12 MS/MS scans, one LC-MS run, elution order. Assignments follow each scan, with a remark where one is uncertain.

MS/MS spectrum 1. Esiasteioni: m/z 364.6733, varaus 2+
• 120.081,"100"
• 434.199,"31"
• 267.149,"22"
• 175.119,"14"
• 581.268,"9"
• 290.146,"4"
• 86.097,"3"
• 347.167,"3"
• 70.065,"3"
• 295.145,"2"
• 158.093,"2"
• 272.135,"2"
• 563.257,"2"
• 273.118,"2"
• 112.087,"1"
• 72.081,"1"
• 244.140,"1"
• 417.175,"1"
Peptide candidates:
* QGSGSHR (probable, 90%)
Assignments:
112.087	imm. R-NH3
158.093	a2+
175.119	y1+
272.135	y5++
273.118	b3+
417.175	b5+

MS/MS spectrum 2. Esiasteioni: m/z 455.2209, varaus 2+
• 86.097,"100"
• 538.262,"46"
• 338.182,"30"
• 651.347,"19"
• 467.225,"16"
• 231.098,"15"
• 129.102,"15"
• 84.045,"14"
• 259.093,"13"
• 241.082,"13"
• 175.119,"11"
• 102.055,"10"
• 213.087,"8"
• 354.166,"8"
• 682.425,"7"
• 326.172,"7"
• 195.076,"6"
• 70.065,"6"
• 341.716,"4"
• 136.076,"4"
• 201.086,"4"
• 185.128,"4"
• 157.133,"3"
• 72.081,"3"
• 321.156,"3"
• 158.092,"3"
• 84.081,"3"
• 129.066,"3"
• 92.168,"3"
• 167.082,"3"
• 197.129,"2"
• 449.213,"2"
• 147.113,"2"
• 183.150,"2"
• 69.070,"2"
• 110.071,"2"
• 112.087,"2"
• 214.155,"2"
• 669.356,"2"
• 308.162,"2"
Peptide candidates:
* EEIAEYR (secure, 99%)
Assignments:
84.045	imm. E-H2O
86.097	imm. L/I
102.055	a1+
112.087	imm. R-NH3
136.076	imm. Y
157.133	IA-CO internal
158.092	y1-NH3+
175.119	y1+
185.128	IA internal
201.086	AE internal
231.098	a2+
241.082	b2-H2O+
259.093	b2+
321.156	y2-NH3+
338.182	y2+
354.166	b3-H2O+
449.213	y3-H2O+
467.225	y3+
538.262	y4+
651.347	y5+

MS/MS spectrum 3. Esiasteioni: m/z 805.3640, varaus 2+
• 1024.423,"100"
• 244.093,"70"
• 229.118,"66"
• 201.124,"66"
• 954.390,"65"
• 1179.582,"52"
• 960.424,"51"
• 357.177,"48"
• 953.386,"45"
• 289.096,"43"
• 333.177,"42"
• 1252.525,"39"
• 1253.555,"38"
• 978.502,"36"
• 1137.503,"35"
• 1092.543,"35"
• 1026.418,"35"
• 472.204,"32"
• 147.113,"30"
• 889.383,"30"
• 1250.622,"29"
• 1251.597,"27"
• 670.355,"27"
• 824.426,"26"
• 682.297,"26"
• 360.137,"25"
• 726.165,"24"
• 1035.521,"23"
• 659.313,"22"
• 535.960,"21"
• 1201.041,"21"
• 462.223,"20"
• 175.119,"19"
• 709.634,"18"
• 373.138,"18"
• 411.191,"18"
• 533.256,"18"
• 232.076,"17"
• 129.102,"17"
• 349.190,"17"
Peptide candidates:
* C(cam)AGAASGGPGPGPPEATR (probable, 90%)
Assignments:
175.119	y1+
232.076	b2+
289.096	b3+
349.190	PGPP internal
360.137	b4+
670.355	y6+
824.426	y8+
978.502	y10+
1035.521	y11+
1092.543	y12+
1179.582	y13+
1250.622	y14+
Further peaks fit a co-eluting peptide: VEQDLAM(ox)GTDAEGEK (2+), giving y1+ 147.113, b2+ 229.118, y3+ 333.177, b3+ 357.177, y4+ 462.223, b4+ 472.204, y5+ 533.256, y9+ 953.386, y10+ 1024.423

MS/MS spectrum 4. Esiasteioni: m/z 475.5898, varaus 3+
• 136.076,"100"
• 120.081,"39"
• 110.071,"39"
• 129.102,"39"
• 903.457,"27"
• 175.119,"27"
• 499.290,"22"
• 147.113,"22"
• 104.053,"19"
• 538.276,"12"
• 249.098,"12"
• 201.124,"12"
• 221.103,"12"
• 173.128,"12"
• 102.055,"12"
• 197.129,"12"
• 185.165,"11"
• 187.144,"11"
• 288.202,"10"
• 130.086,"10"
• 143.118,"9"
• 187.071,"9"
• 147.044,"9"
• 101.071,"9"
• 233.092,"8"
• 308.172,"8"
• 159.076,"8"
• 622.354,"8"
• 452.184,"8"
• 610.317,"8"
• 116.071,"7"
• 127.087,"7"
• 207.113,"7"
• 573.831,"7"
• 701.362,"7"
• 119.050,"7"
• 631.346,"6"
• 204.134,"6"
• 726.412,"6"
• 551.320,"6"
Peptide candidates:
* YDGLHIVQPPTGK (secure, 99%)
Assignments:
101.071	imm. Q
110.071	imm. H
129.102	y1-H2O+
130.086	y1-NH3+
136.076	imm. Y
147.113	y1+
204.134	y2+
308.172	GLH internal
499.290	y5+
573.831	y11++
610.317	y6-NH3+
631.346	y12++
726.412	y7+

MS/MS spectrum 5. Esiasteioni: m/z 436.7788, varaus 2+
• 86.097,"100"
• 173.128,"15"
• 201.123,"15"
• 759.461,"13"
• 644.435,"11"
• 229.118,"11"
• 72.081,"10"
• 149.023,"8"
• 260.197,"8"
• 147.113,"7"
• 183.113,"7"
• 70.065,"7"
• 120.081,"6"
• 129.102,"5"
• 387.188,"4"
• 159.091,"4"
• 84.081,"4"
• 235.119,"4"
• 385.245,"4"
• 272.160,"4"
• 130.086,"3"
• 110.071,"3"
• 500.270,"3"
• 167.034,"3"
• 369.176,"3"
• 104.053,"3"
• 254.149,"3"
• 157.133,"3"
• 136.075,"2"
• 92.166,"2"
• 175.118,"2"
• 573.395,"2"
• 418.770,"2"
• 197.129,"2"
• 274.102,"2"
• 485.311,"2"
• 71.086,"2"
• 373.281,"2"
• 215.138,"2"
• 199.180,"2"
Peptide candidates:
* LDASLIIK (secure, 99%)
Assignments:
84.081	imm. K-NH3
86.097	imm. L/I
129.102	y1-H2O+
130.086	y1-NH3+
147.113	y1+
201.123	a2+
229.118	b2+
260.197	y2+
272.160	a3+
274.102	DAS internal
369.176	b4-H2O+
373.281	y3+
385.245	ASLI internal
387.188	b4+
500.270	b5+
573.395	y5+
644.435	y6+
759.461	y7+

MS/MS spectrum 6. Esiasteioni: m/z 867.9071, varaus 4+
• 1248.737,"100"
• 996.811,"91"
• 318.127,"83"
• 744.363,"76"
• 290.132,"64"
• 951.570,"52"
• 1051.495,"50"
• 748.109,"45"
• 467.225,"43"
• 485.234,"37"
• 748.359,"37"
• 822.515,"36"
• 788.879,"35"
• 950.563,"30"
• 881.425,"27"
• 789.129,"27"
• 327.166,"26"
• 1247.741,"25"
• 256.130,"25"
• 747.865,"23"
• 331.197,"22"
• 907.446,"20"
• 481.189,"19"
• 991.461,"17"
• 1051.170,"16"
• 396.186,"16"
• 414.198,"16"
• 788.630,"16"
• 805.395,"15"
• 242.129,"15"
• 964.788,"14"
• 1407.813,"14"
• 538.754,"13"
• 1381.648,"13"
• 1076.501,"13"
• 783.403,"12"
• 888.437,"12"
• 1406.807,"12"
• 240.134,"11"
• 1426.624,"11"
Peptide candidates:
* WMYPGDGPLQSNDKEQLQAGWSVHPGAQTDR (uncertain, 60%)
Assignments:
290.132	a2+
318.127	b2+
481.189	b3+
744.363	y7+
788.630	y29++++
788.879	y29++++ iso1
789.129	y29++++ iso2
881.425	y8+
996.811	y28+++
1051.170	y29+++
1051.495	y29+++ iso1
1381.648	y13+

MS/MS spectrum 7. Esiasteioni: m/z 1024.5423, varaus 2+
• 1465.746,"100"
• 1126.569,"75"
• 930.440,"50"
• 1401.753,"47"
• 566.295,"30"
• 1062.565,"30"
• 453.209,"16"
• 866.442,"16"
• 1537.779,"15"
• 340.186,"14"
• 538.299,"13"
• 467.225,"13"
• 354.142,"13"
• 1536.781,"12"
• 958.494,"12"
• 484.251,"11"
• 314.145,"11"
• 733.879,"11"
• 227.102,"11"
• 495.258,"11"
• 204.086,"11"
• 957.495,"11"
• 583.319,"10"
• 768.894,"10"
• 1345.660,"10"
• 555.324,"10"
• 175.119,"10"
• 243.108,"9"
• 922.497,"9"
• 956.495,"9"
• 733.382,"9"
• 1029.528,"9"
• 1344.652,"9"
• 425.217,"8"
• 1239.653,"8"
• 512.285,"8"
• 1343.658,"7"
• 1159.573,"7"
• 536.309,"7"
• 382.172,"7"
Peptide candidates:
* GIVNGAAPELPVPTGGPM(ox)AGAR (probable, 90%)
Assignments:
175.119	y1+
227.102	PE internal
243.108	NGA internal
314.145	NGAA internal
340.186	PEL internal
495.258	b6-NH3+
512.285	b6+
536.309	PELPV internal
555.324	a7+
566.295	b7-NH3+
583.319	b7+
733.382	y15++
733.879	y15++ iso1
768.894	y16++
866.442	y10-CH4SO+
922.497	b10+
930.440	y10+
1062.565	y12-CH4SO+
1126.569	y12+
1239.653	y13+
1401.753	y15-CH4SO+
1465.746	y15+
1536.781	y16+
1537.779	y16+ iso1

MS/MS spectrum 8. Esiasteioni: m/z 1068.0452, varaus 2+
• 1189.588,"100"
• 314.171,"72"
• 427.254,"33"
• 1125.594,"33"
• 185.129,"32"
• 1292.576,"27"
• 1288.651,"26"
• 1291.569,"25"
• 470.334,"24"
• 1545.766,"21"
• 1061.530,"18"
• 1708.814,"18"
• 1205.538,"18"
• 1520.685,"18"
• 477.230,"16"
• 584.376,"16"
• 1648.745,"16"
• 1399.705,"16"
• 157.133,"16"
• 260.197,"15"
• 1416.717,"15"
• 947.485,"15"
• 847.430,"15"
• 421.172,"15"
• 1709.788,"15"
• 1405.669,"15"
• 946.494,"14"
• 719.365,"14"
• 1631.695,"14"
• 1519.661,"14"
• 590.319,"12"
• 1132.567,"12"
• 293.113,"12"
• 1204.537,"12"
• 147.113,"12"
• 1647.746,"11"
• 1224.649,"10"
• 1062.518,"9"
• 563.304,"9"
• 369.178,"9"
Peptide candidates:
* AIEIYEQVGANTM(ox)DNPLLK (secure, 99%)
Assignments:
147.113	y1+
157.133	a2+
185.129	b2+
260.197	y2+
293.113	YE internal
314.171	b3+
421.172	YEQ internal
427.254	b4+
470.334	y4+
584.376	y5+
590.319	b5+
719.365	b6+
946.494	b8+
947.485	y8+
1061.530	y9+
1125.594	y11-CH4SO+
1132.567	y10+
1189.588	y11+
1288.651	y12+
1416.717	y13+
1545.766	y14+
1647.746	b15-H2O+
1648.745	b15-H2O+ iso1
1708.814	y15+

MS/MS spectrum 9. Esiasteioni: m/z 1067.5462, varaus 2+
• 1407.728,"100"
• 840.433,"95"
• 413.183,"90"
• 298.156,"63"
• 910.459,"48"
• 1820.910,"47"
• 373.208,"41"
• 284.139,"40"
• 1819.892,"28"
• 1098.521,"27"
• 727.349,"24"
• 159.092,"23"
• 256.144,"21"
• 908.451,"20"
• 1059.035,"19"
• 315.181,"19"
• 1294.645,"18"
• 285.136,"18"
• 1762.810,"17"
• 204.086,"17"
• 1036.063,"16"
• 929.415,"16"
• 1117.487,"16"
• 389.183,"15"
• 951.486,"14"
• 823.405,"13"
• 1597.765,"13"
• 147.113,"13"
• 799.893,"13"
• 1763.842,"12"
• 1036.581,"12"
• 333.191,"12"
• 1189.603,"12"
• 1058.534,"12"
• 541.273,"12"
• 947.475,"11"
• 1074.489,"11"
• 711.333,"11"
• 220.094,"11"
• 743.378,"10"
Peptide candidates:
* WKPWEPLVEEPPANQWK (probable, 90%)
Assignments:
147.113	y1+
159.092	imm. W
256.144	PW-CO internal
284.139	PW internal
298.156	b2-NH3+
315.181	b2+
333.191	y2+
413.183	PWE internal
541.273	KPWE internal
727.349	b5+
743.378	y6+
823.405	y7-NH3+
840.433	y7+
910.459	y15++
1058.534	prec-H2O++
1059.035	prec-NH3++
1098.521	y9+
1294.645	b10+
1407.728	y12+
1819.892	y15+
1820.910	y15+ iso1

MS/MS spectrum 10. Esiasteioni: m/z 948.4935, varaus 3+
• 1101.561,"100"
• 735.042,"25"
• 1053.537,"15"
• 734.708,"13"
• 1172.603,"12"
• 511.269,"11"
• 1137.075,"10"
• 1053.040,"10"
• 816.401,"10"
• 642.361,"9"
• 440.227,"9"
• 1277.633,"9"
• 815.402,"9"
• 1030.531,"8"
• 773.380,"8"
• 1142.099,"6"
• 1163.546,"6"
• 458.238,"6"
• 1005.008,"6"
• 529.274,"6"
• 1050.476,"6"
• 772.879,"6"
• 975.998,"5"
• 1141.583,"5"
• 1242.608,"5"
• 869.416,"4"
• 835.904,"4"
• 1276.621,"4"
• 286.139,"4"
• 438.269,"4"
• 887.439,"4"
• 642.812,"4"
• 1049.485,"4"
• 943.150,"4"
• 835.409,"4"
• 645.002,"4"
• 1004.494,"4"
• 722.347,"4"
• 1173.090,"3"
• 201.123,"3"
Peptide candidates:
* LSLWAAPPGPPLSGGLSPDSKPGGAPSSSR (probable, 90%)
Assignments:
201.123	b2+
458.238	SLWA internal
642.361	b6+
815.402	y9+
975.998	y21++
1030.531	y11+
1053.040	y23++
1053.537	y23++ iso1
1101.561	y24++
1137.075	y25++
1172.603	y26++
1242.608	y13+

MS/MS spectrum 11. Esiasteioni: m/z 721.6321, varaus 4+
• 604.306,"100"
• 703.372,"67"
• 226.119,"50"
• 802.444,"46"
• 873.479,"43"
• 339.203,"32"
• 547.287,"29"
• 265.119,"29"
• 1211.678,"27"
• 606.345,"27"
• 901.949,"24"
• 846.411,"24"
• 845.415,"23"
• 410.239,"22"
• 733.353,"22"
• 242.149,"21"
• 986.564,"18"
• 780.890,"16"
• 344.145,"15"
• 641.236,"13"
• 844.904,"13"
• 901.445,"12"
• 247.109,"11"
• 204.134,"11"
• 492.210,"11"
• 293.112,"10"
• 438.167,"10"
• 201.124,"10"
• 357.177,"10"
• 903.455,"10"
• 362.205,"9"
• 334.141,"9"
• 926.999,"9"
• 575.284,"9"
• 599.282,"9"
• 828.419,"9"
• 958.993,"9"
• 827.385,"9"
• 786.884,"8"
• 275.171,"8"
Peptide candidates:
* LQDAFSAIGQNADLDLPQIAVVGGQSAGK (secure, 99%)
Assignments:
204.134	y2+
226.119	PQ internal
242.149	b2+
275.171	y3+
334.141	DAF internal
339.203	LPQ internal
344.145	DLD internal
357.177	b3+
362.205	y4+
410.239	PQIA internal
547.287	y6+
575.284	b5+
604.306	y7+
606.345	y13++
703.372	y8+
733.353	b7+
802.444	y9+
828.419	b8-H2O+
873.479	y10+
903.455	b9+
926.999	y19++
986.564	y11+
1211.678	y13+

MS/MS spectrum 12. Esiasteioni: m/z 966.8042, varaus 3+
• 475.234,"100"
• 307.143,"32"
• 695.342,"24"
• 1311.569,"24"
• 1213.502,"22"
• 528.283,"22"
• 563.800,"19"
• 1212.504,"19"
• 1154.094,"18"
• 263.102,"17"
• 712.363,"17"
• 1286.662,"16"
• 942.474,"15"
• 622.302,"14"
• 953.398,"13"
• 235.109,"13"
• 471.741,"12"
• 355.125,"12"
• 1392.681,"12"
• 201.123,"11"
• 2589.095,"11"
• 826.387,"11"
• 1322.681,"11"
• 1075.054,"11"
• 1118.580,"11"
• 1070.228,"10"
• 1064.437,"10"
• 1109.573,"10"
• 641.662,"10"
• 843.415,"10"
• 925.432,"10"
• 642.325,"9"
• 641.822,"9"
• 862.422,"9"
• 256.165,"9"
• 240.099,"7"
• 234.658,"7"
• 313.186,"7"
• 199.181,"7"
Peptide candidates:
* QQDLNIMVLASSSTVVMQDESFPAC(cam)K (probable, 90%)
Assignments:
201.123	TV internal
235.109	SF internal
240.099	b2-NH3+
307.143	y2+
355.125	b3-NH3+
475.234	y4+
622.302	y5+
695.342	b6-NH3+
712.363	b6+
826.387	b7-NH3+
843.415	b7+
942.474	b8+
953.398	y8+
1064.437	y9-NH3+
1109.573	b10-NH3+
1212.504	y10+
1213.502	y10+ iso1
1311.569	y11+

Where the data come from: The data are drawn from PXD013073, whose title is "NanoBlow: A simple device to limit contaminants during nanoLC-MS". Taxon: Mus musculus. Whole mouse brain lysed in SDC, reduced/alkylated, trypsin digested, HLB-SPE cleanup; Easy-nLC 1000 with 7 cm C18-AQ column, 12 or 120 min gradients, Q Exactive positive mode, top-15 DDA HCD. The sample: material: brain tryptic digest; dose: 100 ng peptide injected. Cleavage enzyme: trypsin. Data were collected with HCD fragmentation on Q Exactive.